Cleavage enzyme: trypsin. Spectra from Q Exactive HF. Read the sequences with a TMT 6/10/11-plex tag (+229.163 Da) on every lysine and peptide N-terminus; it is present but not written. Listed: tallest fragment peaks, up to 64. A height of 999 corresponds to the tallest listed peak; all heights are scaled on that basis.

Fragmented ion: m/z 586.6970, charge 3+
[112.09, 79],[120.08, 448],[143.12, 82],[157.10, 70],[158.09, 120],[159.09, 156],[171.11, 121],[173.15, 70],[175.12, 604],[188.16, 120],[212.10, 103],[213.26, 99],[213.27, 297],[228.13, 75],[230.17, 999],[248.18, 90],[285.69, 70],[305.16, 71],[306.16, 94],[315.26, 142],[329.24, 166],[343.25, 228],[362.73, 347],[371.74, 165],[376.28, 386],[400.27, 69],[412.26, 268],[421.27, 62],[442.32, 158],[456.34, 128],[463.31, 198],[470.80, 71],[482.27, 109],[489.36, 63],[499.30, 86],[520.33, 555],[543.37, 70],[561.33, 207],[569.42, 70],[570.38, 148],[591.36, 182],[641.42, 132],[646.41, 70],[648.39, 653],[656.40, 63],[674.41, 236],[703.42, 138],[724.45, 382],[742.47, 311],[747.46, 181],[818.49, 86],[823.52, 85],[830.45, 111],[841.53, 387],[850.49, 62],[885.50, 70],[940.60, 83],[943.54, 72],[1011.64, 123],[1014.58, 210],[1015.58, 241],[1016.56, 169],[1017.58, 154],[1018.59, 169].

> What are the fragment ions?
y1 376.28 | y2 463.31 | y3 520.33 | y4 591.36 | y5 648.39 | y6 747.46 | y7 818.49 | b1 329.24 | b2 442.32 | b3 570.38 | b4 641.42 | b5 742.47 | b6 841.53 | b7 940.60 | b8 1011.64 | b5-H2O 724.45 | b6-H2O 823.52 | internal AVG 228.13 | tag ion 230.17

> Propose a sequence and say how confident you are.
VLQATVVAVGAGSK (0.99)

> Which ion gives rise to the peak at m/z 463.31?
The peak at m/z 463.31 is assigned to y2, which represents the last 2 residues (SK), charge 1+.

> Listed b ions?
b1, b2, b3, b4, b5, b6, b7 and b8.

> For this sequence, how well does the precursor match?
Since the calculated m/z is 586.7012, the error works out to -7.1 ppm.